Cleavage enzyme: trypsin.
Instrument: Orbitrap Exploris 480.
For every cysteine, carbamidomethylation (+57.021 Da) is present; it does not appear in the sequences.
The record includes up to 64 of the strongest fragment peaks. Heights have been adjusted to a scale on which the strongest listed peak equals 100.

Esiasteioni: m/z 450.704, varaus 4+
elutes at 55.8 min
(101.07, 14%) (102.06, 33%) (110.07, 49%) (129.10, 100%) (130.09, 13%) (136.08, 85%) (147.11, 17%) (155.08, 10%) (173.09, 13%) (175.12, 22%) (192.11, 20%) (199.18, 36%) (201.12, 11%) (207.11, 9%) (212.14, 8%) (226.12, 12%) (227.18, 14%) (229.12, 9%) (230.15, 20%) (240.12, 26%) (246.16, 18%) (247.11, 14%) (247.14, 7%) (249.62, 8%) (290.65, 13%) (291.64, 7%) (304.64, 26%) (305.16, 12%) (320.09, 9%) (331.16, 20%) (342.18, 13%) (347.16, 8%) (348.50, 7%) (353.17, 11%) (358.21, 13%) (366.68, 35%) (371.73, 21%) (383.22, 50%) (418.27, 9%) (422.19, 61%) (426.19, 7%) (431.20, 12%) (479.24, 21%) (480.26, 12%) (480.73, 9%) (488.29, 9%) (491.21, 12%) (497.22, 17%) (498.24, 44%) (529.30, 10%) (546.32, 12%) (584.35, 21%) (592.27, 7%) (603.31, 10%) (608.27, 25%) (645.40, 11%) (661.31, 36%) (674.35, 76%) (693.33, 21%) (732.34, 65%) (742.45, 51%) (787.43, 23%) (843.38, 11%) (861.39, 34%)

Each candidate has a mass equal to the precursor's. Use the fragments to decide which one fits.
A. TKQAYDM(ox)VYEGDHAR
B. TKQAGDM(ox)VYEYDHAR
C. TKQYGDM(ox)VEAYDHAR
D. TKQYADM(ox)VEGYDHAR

C.

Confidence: 0.99
Annotation:
imm(Y): 136.08
y6: 732.34
y7-18^2: 422.19
y3: 383.22
imm(H): 110.07
y4: 498.24
y5: 661.31
y6^2: 366.68
y7: 861.39
imm(E): 102.06
y1: 175.12
b6: 693.33
y5^2: 331.16
b2: 230.15
y3^2: 192.11
y2: 246.16
imm(Q): 101.07
b3: 358.21
y7^2: 431.20
int VE-28: 201.12
y7-18: 843.38
int VE: 229.12
int GDM(ox): 320.09
y8^2: 480.73
y4^2: 249.62
b6^2: 347.16
b2-18: 212.14